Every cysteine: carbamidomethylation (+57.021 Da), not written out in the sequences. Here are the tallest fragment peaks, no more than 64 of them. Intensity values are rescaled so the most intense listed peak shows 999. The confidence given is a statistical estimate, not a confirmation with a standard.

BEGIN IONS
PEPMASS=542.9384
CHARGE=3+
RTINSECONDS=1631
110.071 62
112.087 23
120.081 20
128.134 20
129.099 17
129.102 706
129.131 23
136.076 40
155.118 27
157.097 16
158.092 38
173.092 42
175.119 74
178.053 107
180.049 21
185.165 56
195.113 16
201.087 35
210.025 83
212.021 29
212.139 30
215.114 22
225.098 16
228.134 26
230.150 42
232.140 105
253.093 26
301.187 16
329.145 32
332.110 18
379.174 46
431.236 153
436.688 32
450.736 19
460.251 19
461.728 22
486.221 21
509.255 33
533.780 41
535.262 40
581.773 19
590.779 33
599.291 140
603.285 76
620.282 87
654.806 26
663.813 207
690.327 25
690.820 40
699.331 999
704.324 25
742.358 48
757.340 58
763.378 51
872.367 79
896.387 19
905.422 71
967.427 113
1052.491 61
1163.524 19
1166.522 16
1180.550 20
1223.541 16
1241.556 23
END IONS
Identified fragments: y1 +R = 175.119, y2 +G = 232.140, y4 +AQ = 431.236, y6 +GD = 603.285, y8^2+ +YR = 461.728, y9^2+ +F = 535.262, y10^2+ +Q = 599.291, y11^2+ +E = 663.813, y12^2+ +A = 699.331, y13^2+ +K = 763.378, y13^3+ = 509.255, b2 +TK = 230.150, b3 +A = 301.187, y1-NH3 = 158.092, y2-NH3 = 215.114, y7-NH3 = 742.358, y8-NH3 = 905.422, y9-NH3 = 1052.491, y10-NH3 = 1180.550, y10-NH3^2+ = 590.779, y11-H2O^2+ = 654.806, y12-H2O^2+ = 690.327, y12-NH3^2+ = 690.820, b2-H2O = 212.139, AE-CO internal = 173.092, AE internal = 201.087, AEQ internal = 329.145, immonium R-NH3 = 112.087, immonium F = 120.081, immonium Y = 136.076
Suggested sequence: TKAEQFYRGDAQGR
Estimated confidence: 99%
PTMs: none
Elemental formula: C69H107N23O23
Precursor error: +1.4 ppm
Protein match: 2-oxoglutarate dehydrogenase-like, mitochondrial (Ogdhl, E9Q7L0)
Location: 394-407
Species: Mus musculus
Measured neutral mass: 1625.793 Da
Order not fixed by the main ion series: Y7-R8, G9-D10, A11-Q12

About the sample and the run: The study's record names Acyrthosiphon pisum and Mus musculus. Sample conditions: material: tissue membrane protein fraction (pooled TMT mix of six tissues); tmt channels: kidney, heart, brain, liver, brown adipose tissue, white adipose tissue (2 replicates each), tissue mixture; extract: SDC-ACE enriched de-palmitoylated peptides; method: TMTpro labelling, high pH RP fractionation, Orbitrap Exploris 480, HCD; fraction: high pH fraction 02. Proteolysis: trypsin. Fragmentation mode: HCD.